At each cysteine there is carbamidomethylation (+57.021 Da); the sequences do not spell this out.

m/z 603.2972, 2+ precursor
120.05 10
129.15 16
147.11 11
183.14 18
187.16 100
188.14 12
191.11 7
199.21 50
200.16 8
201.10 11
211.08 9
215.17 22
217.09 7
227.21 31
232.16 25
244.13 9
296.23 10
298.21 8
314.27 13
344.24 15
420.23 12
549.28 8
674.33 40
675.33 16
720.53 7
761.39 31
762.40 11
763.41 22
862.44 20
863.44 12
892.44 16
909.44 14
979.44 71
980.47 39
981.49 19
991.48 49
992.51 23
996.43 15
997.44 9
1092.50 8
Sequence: TIEVDVESEGK [99%]
Theoretical neutral mass: 1204.5823 Da | Share of listed intensity explained: 37% | Bonds covered: 6 of 10 | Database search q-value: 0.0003 | Protein: Enolase (eno, A9A429)
Fragment annotation:
m/z 187.16: a2
m/z 991.48: y9
m/z 992.51: y9+i
m/z 215.17: b2
m/z 763.41: y7
m/z 862.44: y8
m/z 129.15: y1-H2O
m/z 344.24: b3
m/z 863.44: y8+i
m/z 420.23: y4
m/z 147.11: y1
m/z 549.28: y5

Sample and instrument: In terms of species, the sample is from Nitrosopumilus maritimus SCM1. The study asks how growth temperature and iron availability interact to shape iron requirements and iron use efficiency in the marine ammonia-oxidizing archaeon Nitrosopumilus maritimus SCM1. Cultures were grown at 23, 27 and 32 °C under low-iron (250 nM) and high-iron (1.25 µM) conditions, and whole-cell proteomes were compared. The sample: strain: SCM1; material: whole cells; medium: trace metal clean medium with 1 mM ammonia. Proteins were proteolysed with trypsin. Instrument for these spectra: Orbitrap Fusion. The fragment scans are low resolution (about ±0.5 m/z).